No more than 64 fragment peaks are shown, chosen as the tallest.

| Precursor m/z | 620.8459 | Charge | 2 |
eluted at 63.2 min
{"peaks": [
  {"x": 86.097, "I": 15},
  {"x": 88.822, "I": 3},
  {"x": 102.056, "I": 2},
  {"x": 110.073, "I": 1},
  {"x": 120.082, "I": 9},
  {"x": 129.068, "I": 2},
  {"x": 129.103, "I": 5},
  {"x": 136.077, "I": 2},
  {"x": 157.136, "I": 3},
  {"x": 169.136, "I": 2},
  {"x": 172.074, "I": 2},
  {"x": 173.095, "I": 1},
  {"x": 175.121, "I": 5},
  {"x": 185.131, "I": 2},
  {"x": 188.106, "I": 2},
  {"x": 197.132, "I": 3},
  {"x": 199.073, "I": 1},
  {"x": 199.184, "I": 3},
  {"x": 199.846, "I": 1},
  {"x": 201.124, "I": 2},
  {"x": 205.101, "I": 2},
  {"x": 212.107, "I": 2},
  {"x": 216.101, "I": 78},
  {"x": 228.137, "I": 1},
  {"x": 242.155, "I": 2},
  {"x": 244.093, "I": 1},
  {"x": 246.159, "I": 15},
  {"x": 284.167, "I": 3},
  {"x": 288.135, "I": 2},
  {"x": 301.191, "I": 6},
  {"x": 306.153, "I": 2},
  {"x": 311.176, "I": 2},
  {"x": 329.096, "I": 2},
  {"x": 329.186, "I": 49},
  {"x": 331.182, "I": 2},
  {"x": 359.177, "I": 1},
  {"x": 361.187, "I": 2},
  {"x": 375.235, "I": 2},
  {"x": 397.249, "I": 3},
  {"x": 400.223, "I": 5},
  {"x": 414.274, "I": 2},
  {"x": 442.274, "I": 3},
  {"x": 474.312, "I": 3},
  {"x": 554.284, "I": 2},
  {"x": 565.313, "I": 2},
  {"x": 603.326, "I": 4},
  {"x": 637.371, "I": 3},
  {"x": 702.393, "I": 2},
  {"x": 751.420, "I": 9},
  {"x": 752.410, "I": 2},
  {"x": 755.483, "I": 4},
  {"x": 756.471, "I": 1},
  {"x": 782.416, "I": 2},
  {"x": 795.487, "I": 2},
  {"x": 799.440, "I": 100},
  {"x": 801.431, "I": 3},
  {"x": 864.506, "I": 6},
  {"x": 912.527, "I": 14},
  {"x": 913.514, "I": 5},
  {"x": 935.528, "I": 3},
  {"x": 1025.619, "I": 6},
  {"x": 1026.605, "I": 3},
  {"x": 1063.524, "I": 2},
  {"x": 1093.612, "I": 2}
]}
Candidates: {"FGTALNYVSLR": "90%"}
PTMs: none | Matched intensity: 15% | Bonds covered: 9 of 10 | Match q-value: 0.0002 | Protein: Lanosterol synthase (LSS, P48449)
Interpreted peaks:
86.097,imm. L/I
120.082,imm. F
751.420,y6+
864.506,y7+
175.121,y1+
637.371,y5+
474.312,y4+
935.528,y8+
205.101,b2+
1093.612,y10+
375.235,y3+
306.153,b3+
136.077,imm. Y
288.135,b3-H2O+
359.177,b4-H2O+

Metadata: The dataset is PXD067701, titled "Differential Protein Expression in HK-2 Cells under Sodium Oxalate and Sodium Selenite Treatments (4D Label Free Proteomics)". The sample comes from Homo sapiens. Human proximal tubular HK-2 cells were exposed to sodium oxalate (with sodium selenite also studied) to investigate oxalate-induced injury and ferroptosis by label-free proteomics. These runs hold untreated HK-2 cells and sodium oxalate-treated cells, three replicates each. Peptides were generated by digestion with trypsin. The instrument in this experiment was Q Exactive; ions were fragmented by HCD.